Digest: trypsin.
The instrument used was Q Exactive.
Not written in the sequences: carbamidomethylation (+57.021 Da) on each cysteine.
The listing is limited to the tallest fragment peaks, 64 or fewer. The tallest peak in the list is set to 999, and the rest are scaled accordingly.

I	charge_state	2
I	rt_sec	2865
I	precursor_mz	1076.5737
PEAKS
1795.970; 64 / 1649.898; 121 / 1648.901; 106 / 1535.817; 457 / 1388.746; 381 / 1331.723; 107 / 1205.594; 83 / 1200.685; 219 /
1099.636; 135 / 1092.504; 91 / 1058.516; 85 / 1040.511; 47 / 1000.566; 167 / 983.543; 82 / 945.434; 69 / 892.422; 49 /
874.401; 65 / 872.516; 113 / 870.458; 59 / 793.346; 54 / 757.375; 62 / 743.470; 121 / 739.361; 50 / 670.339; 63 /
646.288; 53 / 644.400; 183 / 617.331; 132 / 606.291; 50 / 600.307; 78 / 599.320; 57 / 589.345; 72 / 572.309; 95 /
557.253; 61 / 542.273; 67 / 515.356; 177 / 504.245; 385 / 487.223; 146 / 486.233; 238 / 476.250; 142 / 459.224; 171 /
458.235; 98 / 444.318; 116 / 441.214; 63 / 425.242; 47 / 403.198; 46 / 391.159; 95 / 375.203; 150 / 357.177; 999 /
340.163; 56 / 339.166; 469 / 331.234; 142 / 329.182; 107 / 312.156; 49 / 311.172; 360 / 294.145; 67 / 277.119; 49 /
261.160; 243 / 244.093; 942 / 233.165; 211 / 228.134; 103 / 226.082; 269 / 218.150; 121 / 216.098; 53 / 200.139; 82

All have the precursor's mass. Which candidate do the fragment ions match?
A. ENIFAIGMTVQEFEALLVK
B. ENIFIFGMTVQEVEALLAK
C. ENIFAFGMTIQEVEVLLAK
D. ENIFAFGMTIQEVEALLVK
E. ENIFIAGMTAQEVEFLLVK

B = ENIFIFGMTVQEVEALLAK. Number of matched b and y ions: 5 for A, 19 for B, 8 for C, 5 for D and 7 for E.

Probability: 99%
Identified fragments: 357.177 b3; 244.093 b2; 339.166 b3-H2O; 1535.817 y14; 504.245 b4; 1388.746 y13; 226.082 b2-H2O; 261.160 internal-IF; 486.233 b4-H2O; 1200.685 y11; 233.165 internal-IF-CO; 644.400 y6; 515.356 y5; 1000.566 y9; 375.203 internal-NIF; 487.223 b4-NH3; 476.250 a4; 331.234 y3; 1099.636 y10; 617.331 b5; 1649.898 y15 13C; 743.470 y7; 218.150 y2; 444.318 y4; 872.516 y8; 329.182 a3; 1331.723 y12; 1648.901 y15; 228.134 internal-NI; 983.543 y9-NH3; 200.139 y2-H2O; 600.307 b5-NH3; 1795.970 y16; 599.320 b5-H2O; 216.098 a2